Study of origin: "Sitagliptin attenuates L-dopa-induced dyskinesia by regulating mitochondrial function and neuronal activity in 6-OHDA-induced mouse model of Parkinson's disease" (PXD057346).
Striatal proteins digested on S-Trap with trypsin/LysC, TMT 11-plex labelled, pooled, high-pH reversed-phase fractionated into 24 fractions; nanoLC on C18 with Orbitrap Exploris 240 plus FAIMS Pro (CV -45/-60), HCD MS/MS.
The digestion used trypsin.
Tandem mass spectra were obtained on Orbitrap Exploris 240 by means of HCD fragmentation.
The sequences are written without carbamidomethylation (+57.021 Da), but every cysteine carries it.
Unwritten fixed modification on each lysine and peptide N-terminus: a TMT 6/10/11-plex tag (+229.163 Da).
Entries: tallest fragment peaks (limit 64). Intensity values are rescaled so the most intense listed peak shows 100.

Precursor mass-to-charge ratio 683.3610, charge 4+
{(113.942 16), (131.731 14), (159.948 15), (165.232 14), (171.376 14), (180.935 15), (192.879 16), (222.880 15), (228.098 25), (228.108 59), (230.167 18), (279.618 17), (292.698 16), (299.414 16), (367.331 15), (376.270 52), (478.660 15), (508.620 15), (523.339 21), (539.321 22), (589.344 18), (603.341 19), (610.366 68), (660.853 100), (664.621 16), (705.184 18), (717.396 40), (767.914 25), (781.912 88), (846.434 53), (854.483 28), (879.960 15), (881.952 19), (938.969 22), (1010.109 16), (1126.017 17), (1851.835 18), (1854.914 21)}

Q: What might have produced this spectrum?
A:
  FGGDKLEDLEEANPFSFK (confidence 99%)

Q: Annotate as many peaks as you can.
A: 230.167 intact tag, 376.270 y1, 523.339 y2, 603.341 b7++, 610.366 y3, 660.853 b8++, 717.396 b9++, 781.912 b10++, 846.434 b11++, 854.483 y5, 881.952 b12++, 938.969 b13++

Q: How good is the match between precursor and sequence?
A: Calc. m/z 683.3703, error -13.6 ppm.

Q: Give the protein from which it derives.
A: Endosome-associated-trafficking regulator 1 (Entr1, A2AIW0), residues 95 to 112.

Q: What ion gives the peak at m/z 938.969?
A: The ion at m/z 938.969 is b13++, corresponding to the first 13 residues (FGGDKLEDLEEAN), charge 2+.